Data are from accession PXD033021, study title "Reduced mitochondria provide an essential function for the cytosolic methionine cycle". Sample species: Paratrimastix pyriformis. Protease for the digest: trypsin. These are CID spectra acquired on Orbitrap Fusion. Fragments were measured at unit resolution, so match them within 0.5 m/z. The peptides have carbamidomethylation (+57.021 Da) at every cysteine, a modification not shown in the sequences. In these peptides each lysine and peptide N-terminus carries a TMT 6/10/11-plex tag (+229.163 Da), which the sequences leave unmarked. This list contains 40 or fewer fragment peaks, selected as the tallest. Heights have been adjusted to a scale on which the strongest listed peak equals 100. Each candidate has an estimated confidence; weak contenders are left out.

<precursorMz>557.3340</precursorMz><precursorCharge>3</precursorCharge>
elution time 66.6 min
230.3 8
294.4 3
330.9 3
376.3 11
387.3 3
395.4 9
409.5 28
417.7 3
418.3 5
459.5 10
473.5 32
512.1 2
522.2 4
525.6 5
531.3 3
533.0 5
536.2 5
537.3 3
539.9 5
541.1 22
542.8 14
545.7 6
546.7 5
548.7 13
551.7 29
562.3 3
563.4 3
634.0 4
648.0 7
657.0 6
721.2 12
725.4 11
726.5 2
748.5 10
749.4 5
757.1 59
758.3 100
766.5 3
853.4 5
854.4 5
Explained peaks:
y1: 376.3
y2: 562.3
y3: 725.4
y4: 853.4
y6^2: 542.8
b1^2: 294.4
b3^2: 409.5
b4^2: 473.5
b6^2: 648.0
precursor-H2O^3: 551.7
y3 iso1: 726.5
Proposed peptide: KTEQYWK
Assignment confidence: confident, 98%
Could also be: -
Modified residues: only the fixed ones; Formula: C70[13C]12H127N14[15N]3O19; Cleavages seen: 5 of 6; From protein: Uncharacterized protein (PAPYR_9687, A0ABQ8U7T9); Organism: Paratrimastix pyriformis; Measured neutral mass: 1668.980 Da; Order taken from the database: T2-E3